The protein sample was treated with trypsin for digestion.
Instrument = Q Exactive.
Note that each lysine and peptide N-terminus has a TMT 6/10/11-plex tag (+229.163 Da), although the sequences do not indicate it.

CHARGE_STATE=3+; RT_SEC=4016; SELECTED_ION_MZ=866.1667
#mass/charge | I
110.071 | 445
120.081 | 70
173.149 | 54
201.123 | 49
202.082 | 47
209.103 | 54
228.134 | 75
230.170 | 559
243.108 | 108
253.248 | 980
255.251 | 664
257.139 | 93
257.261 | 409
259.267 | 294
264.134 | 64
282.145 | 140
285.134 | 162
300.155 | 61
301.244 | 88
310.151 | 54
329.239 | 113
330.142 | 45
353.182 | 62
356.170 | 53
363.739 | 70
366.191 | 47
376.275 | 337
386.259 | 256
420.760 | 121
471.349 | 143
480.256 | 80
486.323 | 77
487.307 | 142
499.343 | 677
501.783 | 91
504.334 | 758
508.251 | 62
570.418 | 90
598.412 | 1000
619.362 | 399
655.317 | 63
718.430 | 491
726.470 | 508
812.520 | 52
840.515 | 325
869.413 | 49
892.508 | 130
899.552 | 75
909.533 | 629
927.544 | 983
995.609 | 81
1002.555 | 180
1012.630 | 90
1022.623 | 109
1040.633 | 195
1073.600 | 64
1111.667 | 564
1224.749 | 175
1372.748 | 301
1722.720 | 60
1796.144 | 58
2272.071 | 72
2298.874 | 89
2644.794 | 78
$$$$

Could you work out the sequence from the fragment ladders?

The precursor at m/z 866.1667, charge 3+, has a neutral mass of 2595.478 Da.

y series read C-terminus first; origin at water plus a proton (19.018):
y1 376.275: +357.257 = K(+229.16)
y2 504.334: +128.059 = Q
y3 619.362: +115.028 = D
y4 718.430: +99.068 = V
y6 1002.555: +284.125 = perhaps F + H (order unknown)
y7 1073.600: +71.045 = A
y ion 1372.748: +299.148 = perhaps L/I + W (order unknown)
Gap between the last y ion and the whole peptide (MH+): 1223.74 = an unread stretch

From a start of one proton (1.007), the b ions read from the N-terminal end:
b1 329.239: +328.232 = V with the terminal +229.16
b2 386.259: +57.020 = G
b3 499.343: +113.084 = L/I
b4 598.412: +99.069 = V
b5 726.470: +128.058 = Q
b6 840.515: +114.045 = N
b7 927.544: +87.029 = S
b8 1040.633: +113.089 = L/I
b9 1111.667: +71.034 = A
b10 1224.749: +113.082 = L/I

Result: VGLVQNSLAL(299.148 Da)A(284.125 Da)VDQK, incomplete where a mass is shown. L = Leu or Ile.

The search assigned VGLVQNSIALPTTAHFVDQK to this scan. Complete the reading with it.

299.148: PTT, 299.148 by calculation
284.125: HF, 284.127 by calculation
Whole peptide: calculated 2595.479 Da, measured 2595.478.

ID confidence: confident
Fragment ions: b4 = 598.412 | b7 = 927.544 | y2 = 504.334 | b3 = 499.343 | b7-H2O = 909.533 | b9 = 1111.667 | whole tag = 230.170 | b5 = 726.470 | y4 = 718.430 | H immonium = 110.071 | y3 = 619.362 | y1 = 376.275 | b6 = 840.515 | y10 = 1372.748 | b2 = 386.259 | b8 = 1040.633 | y6 = 1002.555 | b10 = 1224.749 | internal HF = 285.134 | a3 = 471.349 | y2-NH3 = 487.307 | internal PTT-H2O = 282.145 | b1 = 329.239 | b8-H2O = 1022.623 | internal QN = 243.108 | internal HF-CO = 257.139 | y6++ = 501.783 | a8 = 1012.630 | a4 = 570.418 | a1 = 301.244 | y2-H2O = 486.323 | a7 = 899.552 | internal VQ = 228.134 | F immonium = 120.081 | y7 = 1073.600 | internal PTTAHF = 655.317 | internal PTTAH = 508.251 | internal PTT = 300.155 | internal AH = 209.103 | internal TAH = 310.151 | internal AHF = 356.170 | a6 = 812.520 | internal SI = 201.123 | internal NS = 202.082 | internal QNS = 330.142